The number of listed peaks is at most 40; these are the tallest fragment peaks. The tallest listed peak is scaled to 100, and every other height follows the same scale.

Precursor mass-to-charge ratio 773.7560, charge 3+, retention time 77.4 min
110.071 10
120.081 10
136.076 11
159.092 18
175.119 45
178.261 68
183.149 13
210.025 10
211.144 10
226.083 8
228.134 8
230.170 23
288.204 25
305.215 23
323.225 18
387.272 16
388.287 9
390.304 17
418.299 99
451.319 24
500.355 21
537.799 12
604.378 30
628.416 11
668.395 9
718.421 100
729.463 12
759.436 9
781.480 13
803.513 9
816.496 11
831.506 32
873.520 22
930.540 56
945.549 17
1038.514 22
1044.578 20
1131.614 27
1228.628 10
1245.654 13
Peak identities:
mz,ion
718.421,b3
418.299,b1
930.540,y9
175.119,y1
831.506,b4
604.378,b2
1131.614,y11
288.204,y2
305.215,intact tag
873.520,y8
500.355,y4
1044.578,y10
159.092,imm(W)
390.304,a1
945.549,b5
387.272,y3
1245.654,y12
729.463,y6
816.496,y7
628.416,y5
1228.628,y12-NH3
803.513,a4
228.134,internal-NL
Shortlist:
1) [+304.2071]-IWNLNENSNGGSTQLVLR (confidence 90%)
Mods: a TMTpro tag on the N-terminus
Backbone bonds with an ion: 17 of 17
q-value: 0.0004
Protein match: F-box-like/WD repeat-containing protein TBL1X (Tbl1x, Q9QXE7)
Protein's organism: Mus musculus
Residues whose order the peaks leave open: none

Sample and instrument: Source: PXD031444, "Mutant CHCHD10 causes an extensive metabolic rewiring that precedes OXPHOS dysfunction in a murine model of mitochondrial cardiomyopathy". Sample: Mus musculus. Recorded for this sample: material: heart. The sample was digested using trypsin. Instrument used: Orbitrap Fusion Lumos. Fragmentation used: HCD.